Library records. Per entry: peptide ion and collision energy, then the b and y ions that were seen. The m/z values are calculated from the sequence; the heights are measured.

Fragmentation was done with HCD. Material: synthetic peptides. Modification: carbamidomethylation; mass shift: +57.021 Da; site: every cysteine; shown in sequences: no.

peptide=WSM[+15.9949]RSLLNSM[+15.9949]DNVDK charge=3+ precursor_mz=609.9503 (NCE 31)
{"mz": 147.113, "int": 0.52} (y1)
{"mz": 262.140, "int": 0.57} (y2)
{"mz": 274.119, "int": 0.11} (b2)
{"mz": 289.131, "int": 0.03} (b4^2)
{"mz": 332.647, "int": 0.11} (b5^2)
{"mz": 361.208, "int": 0.16} (y3)
{"mz": 369.160, "int": 0.06} (y6^2)
{"mz": 389.189, "int": 0.27} (b6^2)
{"mz": 412.676, "int": 0.24} (y7^2)
{"mz": 445.731, "int": 0.10} (b7^2)
{"mz": 469.698, "int": 0.11} (y8^2)
{"mz": 475.251, "int": 0.34} (y4)
{"mz": 502.753, "int": 0.07} (b8^2)
{"mz": 526.240, "int": 0.07} (y9^2)
{"mz": 546.269, "int": 0.08} (b9^2)
{"mz": 590.278, "int": 0.53} (y5)
{"mz": 664.287, "int": 0.13} (b5)
{"mz": 737.313, "int": 0.33} (y6)
{"mz": 777.371, "int": 0.70} (b6)
{"mz": 777.866, "int": 0.26} (y13^2)
{"mz": 821.382, "int": 1.00} (y14^2)
{"mz": 824.345, "int": 0.68} (y7)
{"mz": 890.455, "int": 0.35} (b7)
{"mz": 938.388, "int": 0.86} (y8)
{"mz": 1004.498, "int": 0.10} (b8)
{"mz": 1051.472, "int": 0.15} (y9)
{"mz": 1091.530, "int": 0.04} (b9)

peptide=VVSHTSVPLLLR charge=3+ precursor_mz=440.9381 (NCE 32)
{"mz": 175.119, "int": 0.21} (y1)
{"mz": 199.144, "int": 0.06} (b2)
{"mz": 288.203, "int": 0.13} (y2)
{"mz": 306.161, "int": 0.04} (b6^2)
{"mz": 306.216, "int": 0.46} (y5^2)
{"mz": 401.287, "int": 0.66} (y3)
{"mz": 423.235, "int": 0.06} (b4)
{"mz": 514.371, "int": 0.58} (y4)
{"mz": 518.319, "int": 0.03} (y9^2)
{"mz": 524.283, "int": 0.08} (b5)
{"mz": 561.835, "int": 0.02} (y10^2)
{"mz": 611.315, "int": 0.20} (b6)
{"mz": 611.424, "int": 1.00} (y5)
{"mz": 710.383, "int": 0.10} (b7)
{"mz": 710.492, "int": 0.02} (y6)
{"mz": 797.524, "int": 0.09} (y7)
{"mz": 898.572, "int": 0.12} (y8)

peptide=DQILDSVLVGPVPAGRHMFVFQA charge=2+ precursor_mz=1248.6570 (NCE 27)
{"mz": 244.093, "int": 0.56} (b2)
{"mz": 357.177, "int": 0.67} (b3)
{"mz": 365.182, "int": 0.17} (y3)
{"mz": 470.261, "int": 0.33} (b4)
{"mz": 585.288, "int": 0.28} (b5)
{"mz": 672.320, "int": 0.39} (b6)
{"mz": 771.388, "int": 0.67} (b7)
{"mz": 863.466, "int": 0.17} (y16^2)
{"mz": 884.472, "int": 0.72} (b8)
{"mz": 943.501, "int": 0.28} (b18^2)
{"mz": 956.517, "int": 0.44} (y18^2)
{"mz": 983.541, "int": 0.56} (b9)
{"mz": 1017.035, "int": 0.56} (b19^2)
{"mz": 1066.570, "int": 1.00} (b20^2)
{"mz": 1092.541, "int": 0.17} (y9)
{"mz": 1140.104, "int": 0.67} (b21^2)
{"mz": 1191.144, "int": 0.17} (y22^2)
{"mz": 1204.133, "int": 0.61} (b22^2)
{"mz": 1260.631, "int": 0.78} (y11)
{"mz": 1456.752, "int": 0.28} (y13)
{"mz": 1513.773, "int": 0.67} (y14)

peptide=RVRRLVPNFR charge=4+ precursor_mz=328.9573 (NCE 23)
{"mz": 175.119, "int": 0.45} (y1)
{"mz": 190.131, "int": 0.22} (b4^3)
{"mz": 227.826, "int": 0.27} (b5^3)
{"mz": 260.849, "int": 0.42} (b6^3)
{"mz": 267.145, "int": 0.30} (y4^2)
{"mz": 293.200, "int": 0.18} (b7^3)
{"mz": 322.187, "int": 1.00} (y2)
{"mz": 331.214, "int": 0.60} (b8^3)
{"mz": 380.237, "int": 0.15} (b9^3)
{"mz": 386.240, "int": 0.68} (y9^3)
{"mz": 390.769, "int": 0.10} (b6^2)
{"mz": 436.230, "int": 0.90} (y3)
{"mz": 439.296, "int": 0.22} (b7^2)
{"mz": 496.317, "int": 0.20} (b8^2)
{"mz": 533.283, "int": 0.78} (y4)
{"mz": 632.352, "int": 0.12} (y5)

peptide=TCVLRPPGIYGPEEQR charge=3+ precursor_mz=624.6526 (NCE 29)
{"mz": 175.119, "int": 0.03} (y1)
{"mz": 262.086, "int": 0.24} (b2)
{"mz": 303.178, "int": 0.07} (y2)
{"mz": 329.661, "int": 0.16} (y5^2)
{"mz": 358.172, "int": 0.05} (y6^2)
{"mz": 361.154, "int": 0.05} (b3)
{"mz": 432.220, "int": 0.04} (y3)
{"mz": 439.704, "int": 0.05} (y7^2)
{"mz": 441.237, "int": 0.04} (b8^2)
{"mz": 497.779, "int": 0.04} (b9^2)
{"mz": 561.263, "int": 0.04} (y4)
{"mz": 573.283, "int": 0.01} (y10^2)
{"mz": 579.310, "int": 0.01} (b10^2)
{"mz": 607.821, "int": 0.02} (b11^2)
{"mz": 621.809, "int": 0.10} (y11^2)
{"mz": 630.339, "int": 0.06} (b5)
{"mz": 658.315, "int": 0.14} (y5)
{"mz": 699.860, "int": 0.13} (y12^2)
{"mz": 715.337, "int": 0.24} (y6)
{"mz": 756.402, "int": 0.53} (y13^2)
{"mz": 805.936, "int": 1.00} (y14^2)
{"mz": 878.400, "int": 0.13} (y7)
{"mz": 881.466, "int": 0.08} (b8)
{"mz": 885.951, "int": 0.11} (y15^2)
{"mz": 994.550, "int": 0.13} (b9)
{"mz": 1048.506, "int": 0.02} (y9)
{"mz": 1157.614, "int": 0.02} (b10)
{"mz": 1214.635, "int": 0.02} (b11)
{"mz": 1242.611, "int": 0.04} (y11)

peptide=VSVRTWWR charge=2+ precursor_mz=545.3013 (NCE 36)
{"mz": 175.119, "int": 1.00} (y1)
{"mz": 187.108, "int": 0.33} (b2)
{"mz": 361.198, "int": 0.14} (y2)
{"mz": 442.277, "int": 0.17} (b4)
{"mz": 452.251, "int": 0.15} (y6^2)
{"mz": 495.767, "int": 0.10} (y7^2)
{"mz": 543.325, "int": 0.15} (b5)
{"mz": 547.278, "int": 0.22} (y3)
{"mz": 648.325, "int": 0.61} (y4)
{"mz": 729.404, "int": 0.34} (b6)
{"mz": 915.484, "int": 0.32} (b7)

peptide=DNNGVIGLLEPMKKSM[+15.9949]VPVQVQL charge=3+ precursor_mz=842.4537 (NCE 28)
{"mz": 132.102, "int": 0.22} (y1)
{"mz": 230.077, "int": 0.49} (b2)
{"mz": 260.160, "int": 0.54} (y2)
{"mz": 344.120, "int": 0.13} (b3)
{"mz": 359.229, "int": 0.17} (y3)
{"mz": 401.142, "int": 0.69} (b4)
{"mz": 487.287, "int": 0.05} (y4)
{"mz": 500.210, "int": 0.53} (b5)
{"mz": 613.294, "int": 0.15} (b6)
{"mz": 683.409, "int": 0.30} (y6)
{"mz": 750.917, "int": 0.20} (y13^2)
{"mz": 783.400, "int": 0.09} (b8)
{"mz": 815.439, "int": 0.14} (y14^2)
{"mz": 871.981, "int": 0.08} (y15^2)
{"mz": 896.484, "int": 0.06} (b9)
{"mz": 957.034, "int": 0.54} (y17^2)
{"mz": 1013.576, "int": 1.00} (y18^2)
{"mz": 1025.526, "int": 0.11} (b10)
{"mz": 1063.110, "int": 0.15} (y19^2)
{"mz": 1084.066, "int": 0.21} (b20^2)
{"mz": 1091.620, "int": 0.21} (y20^2)
{"mz": 1133.600, "int": 0.28} (b21^2)
{"mz": 1148.642, "int": 0.15} (y21^2)

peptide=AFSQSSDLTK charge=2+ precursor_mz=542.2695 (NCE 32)
{"mz": 147.113, "int": 0.08} (y1)
{"mz": 219.113, "int": 0.39} (b2)
{"mz": 248.160, "int": 0.11} (y2)
{"mz": 306.145, "int": 0.06} (b3)
{"mz": 361.245, "int": 0.10} (y3)
{"mz": 389.701, "int": 0.02} (y7^2)
{"mz": 433.217, "int": 0.05} (y8^2)
{"mz": 476.271, "int": 0.05} (y4)
{"mz": 506.751, "int": 0.03} (y9^2)
{"mz": 563.304, "int": 0.14} (y5)
{"mz": 650.336, "int": 0.56} (y6)
{"mz": 778.394, "int": 0.15} (y7)
{"mz": 865.426, "int": 1.00} (y8)
{"mz": 1012.495, "int": 0.02} (y9)

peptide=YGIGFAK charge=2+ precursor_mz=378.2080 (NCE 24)
{"mz": 147.113, "int": 0.08} (y1)
{"mz": 218.150, "int": 0.15} (y2)
{"mz": 221.092, "int": 0.26} (b2)
{"mz": 268.166, "int": 0.04} (y5^2)
{"mz": 334.176, "int": 0.01} (b3)
{"mz": 365.218, "int": 0.06} (y3)
{"mz": 422.240, "int": 0.46} (y4)
{"mz": 535.324, "int": 0.31} (y5)
{"mz": 592.345, "int": 1.00} (y6)

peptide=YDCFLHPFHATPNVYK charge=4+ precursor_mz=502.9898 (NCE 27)
{"mz": 147.113, "int": 0.16} (y1)
{"mz": 279.098, "int": 0.22} (b2)
{"mz": 310.176, "int": 0.14} (y2)
{"mz": 310.674, "int": 0.33} (y5^2)
{"mz": 361.198, "int": 0.04} (y6^2)
{"mz": 391.873, "int": 0.01} (y10^3)
{"mz": 406.511, "int": 0.08} (b9^3)
{"mz": 409.245, "int": 0.05} (y3)
{"mz": 418.673, "int": 0.08} (b6^2)
{"mz": 430.190, "int": 0.06} (b10^3)
{"mz": 437.560, "int": 0.04} (y11^3)
{"mz": 439.128, "int": 0.05} (b3)
{"mz": 463.873, "int": 0.13} (b11^3)
{"mz": 465.246, "int": 0.14} (y8^2)
{"mz": 475.254, "int": 0.03} (y12^3)
{"mz": 523.287, "int": 0.06} (y4)
{"mz": 524.277, "int": 0.08} (y13^3)
{"mz": 534.238, "int": 0.06} (b13^3)
{"mz": 538.780, "int": 0.03} (y9^2)
{"mz": 577.621, "int": 0.58} (y14^3)
{"mz": 586.197, "int": 0.03} (b4)
{"mz": 587.306, "int": 0.46} (y10^2)
{"mz": 609.263, "int": 0.23} (b9^2)
{"mz": 615.963, "int": 1.00} (y15^3)
{"mz": 620.340, "int": 0.70} (y5)
{"mz": 644.782, "int": 0.08} (b10^2)
{"mz": 655.836, "int": 0.21} (y11^2)
{"mz": 695.306, "int": 0.08} (b11^2)
{"mz": 699.281, "int": 0.03} (b5)
{"mz": 712.378, "int": 0.21} (y12^2)
{"mz": 721.388, "int": 0.14} (y6)
{"mz": 785.912, "int": 0.33} (y13^2)
{"mz": 792.425, "int": 0.13} (y7)
{"mz": 800.854, "int": 0.10} (b13^2)
{"mz": 836.340, "int": 0.05} (b6)
{"mz": 850.388, "int": 0.05} (b14^2)
{"mz": 929.484, "int": 0.03} (y8)
{"mz": 1076.552, "int": 0.02} (y9)
{"mz": 1080.461, "int": 0.01} (b8)
{"mz": 1173.605, "int": 0.06} (y10)

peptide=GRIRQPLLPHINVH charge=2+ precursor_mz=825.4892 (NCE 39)
{"mz": 156.077, "int": 1.00} (y1)
{"mz": 214.130, "int": 0.03} (b2)
{"mz": 255.145, "int": 0.13} (y2)
{"mz": 369.188, "int": 0.19} (y3)
{"mz": 411.259, "int": 0.07} (b7^2)
{"mz": 467.801, "int": 0.11} (b8^2)
{"mz": 482.272, "int": 0.09} (y4)
{"mz": 483.315, "int": 0.05} (b4)
{"mz": 516.327, "int": 0.15} (b9^2)
{"mz": 584.857, "int": 0.45} (b10^2)
{"mz": 641.399, "int": 0.09} (b11^2)
{"mz": 698.420, "int": 0.30} (b12^2)
{"mz": 708.426, "int": 0.04} (b6)
{"mz": 716.384, "int": 0.07} (y6)
{"mz": 821.510, "int": 0.08} (b7)
{"mz": 934.594, "int": 0.07} (b8)
{"mz": 1168.706, "int": 0.05} (b10)